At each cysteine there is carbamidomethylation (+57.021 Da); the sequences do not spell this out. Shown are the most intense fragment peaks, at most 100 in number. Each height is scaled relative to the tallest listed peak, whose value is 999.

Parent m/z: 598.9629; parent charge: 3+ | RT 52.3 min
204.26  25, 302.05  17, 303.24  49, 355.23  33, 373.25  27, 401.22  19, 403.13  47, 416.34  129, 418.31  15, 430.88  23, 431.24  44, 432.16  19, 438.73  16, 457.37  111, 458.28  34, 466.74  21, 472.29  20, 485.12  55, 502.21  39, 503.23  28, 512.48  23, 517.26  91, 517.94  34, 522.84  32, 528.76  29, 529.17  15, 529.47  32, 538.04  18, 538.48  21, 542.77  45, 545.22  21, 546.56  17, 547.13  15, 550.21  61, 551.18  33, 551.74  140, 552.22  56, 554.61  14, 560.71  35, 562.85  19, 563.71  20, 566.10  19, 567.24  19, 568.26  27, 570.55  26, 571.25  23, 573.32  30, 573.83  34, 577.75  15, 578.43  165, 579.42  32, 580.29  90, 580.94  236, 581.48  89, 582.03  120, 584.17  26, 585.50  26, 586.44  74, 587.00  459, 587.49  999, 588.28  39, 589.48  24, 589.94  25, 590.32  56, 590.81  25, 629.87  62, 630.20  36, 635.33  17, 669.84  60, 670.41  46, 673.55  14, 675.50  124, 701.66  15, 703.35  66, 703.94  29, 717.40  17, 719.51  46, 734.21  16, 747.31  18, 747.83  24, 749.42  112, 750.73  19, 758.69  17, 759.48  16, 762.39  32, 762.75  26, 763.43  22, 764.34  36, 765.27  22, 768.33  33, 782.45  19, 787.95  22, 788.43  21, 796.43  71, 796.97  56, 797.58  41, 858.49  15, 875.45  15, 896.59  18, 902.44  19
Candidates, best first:
1. QNEFVDAAGTSAFPGVGK (probable)
PTMs: none; Monoisotopic mass: 1793.8584 Da; Mass error: +4.7 ppm; Intensity explained: 31%; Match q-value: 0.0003; Observed mass: 1793.867 Da; Residues the ladder does not order: Q1-T10, A12-F13, P14-G15, G17-K18
Peak assignments: b12-H2O++ at 587.49, b11-H2O++ at 551.74, y7+ at 675.50, y5+ at 457.37, b10++ at 517.26, y13-H2O++ at 580.29, y3+ at 303.24, y5+ iso1 at 458.28, y8+ at 762.39, y2+ at 204.26

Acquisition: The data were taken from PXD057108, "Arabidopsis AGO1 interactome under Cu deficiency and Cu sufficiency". The origin of the sample is Arabidopsis thaliana. Recorded for this sample: strain: Col-0; material: seedlings; time: 12 days growth; extract: Strep-Tactin affinity purification of TST-AGO1 complexes. Proteolysis was carried out with trypsin. Run on Orbitrap Fusion, fragmented with CID. Fragments were measured at unit resolution, so match them within 0.5 m/z.